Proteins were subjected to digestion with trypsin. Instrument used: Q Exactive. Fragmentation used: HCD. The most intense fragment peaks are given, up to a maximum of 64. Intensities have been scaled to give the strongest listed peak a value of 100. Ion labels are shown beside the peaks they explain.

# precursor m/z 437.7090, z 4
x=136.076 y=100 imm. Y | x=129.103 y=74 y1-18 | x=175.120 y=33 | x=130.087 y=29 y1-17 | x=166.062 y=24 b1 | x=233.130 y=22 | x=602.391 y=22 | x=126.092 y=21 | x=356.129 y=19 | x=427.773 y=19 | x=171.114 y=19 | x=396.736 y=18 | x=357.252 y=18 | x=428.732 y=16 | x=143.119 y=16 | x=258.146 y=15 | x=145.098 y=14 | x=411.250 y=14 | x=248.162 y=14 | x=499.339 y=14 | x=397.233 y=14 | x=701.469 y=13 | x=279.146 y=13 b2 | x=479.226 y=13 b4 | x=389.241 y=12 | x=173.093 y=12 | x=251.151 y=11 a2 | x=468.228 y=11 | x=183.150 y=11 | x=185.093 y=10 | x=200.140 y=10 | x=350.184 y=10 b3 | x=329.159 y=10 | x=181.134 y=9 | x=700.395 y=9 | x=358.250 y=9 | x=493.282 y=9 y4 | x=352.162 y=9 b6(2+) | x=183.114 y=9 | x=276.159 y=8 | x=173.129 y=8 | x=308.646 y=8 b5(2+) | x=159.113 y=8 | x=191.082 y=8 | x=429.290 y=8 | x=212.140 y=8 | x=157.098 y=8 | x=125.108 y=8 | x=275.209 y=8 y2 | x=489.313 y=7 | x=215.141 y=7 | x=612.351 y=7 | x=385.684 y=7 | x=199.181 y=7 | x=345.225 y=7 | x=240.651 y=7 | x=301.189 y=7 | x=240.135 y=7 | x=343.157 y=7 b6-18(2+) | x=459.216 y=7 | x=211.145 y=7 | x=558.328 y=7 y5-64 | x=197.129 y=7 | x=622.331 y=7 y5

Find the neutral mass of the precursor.
1746.807 Da, which is the difference m/z − 1.00728 multiplied by 4.

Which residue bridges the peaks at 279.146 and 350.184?
Gap: 71.038 | Match: alanine (A) | Residue mass: 71.037

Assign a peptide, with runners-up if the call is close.
#1 [+27.9949]-HLAEHSPYYEAM[+15.9949]KK: probable